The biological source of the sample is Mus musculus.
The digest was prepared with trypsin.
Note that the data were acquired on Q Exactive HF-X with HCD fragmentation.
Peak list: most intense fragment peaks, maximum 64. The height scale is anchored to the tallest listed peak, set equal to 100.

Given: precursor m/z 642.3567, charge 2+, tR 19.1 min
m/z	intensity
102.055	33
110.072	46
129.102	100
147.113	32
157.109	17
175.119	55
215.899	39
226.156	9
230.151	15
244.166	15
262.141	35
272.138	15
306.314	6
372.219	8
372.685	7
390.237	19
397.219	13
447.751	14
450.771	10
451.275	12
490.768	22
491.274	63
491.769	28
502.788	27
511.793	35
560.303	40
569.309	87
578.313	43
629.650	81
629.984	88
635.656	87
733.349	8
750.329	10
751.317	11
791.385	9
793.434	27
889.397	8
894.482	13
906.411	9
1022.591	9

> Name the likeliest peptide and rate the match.
1) RDSILAHTKDK - almost certain

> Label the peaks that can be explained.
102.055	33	?
110.072	46	imm H
129.102	100	y1-H2O+
147.113	32	y1+
157.109	17	?
175.119	55	?
215.899	39	?
226.156	9	?
230.151	15	int. TK
244.166	15	?
262.141	35	y2+
272.138	15	b2+
306.314	6	?
372.219	8	y3-H2O+
372.685	7	?
390.237	19	y3+
397.219	13	b7++
447.751	14	b8++
450.771	10	?
451.275	12	?
490.768	22	?
491.274	63	y4+
491.769	28	?
502.788	27	b9-H2O++
511.793	35	b9++
560.303	40	b10-H2O++
569.309	87	b10++
578.313	43	?
629.650	81	?
629.984	88	?
635.656	87	?
733.349	8	?
750.329	10	?
751.317	11	?
791.385	9	?
793.434	27	b7+
889.397	8	?
894.482	13	b8+
906.411	9	?
1022.591	9	b9+

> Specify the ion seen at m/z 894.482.
m/z 894.482 is assigned as b8+, that is, the first 8 residues (RDSILAHT), charge 1+.

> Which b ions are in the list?
b2, b7, b8, b9 and b10.

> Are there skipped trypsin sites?
n = 2; after R1 and K9.

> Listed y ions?
y1, y2, y3 and y4.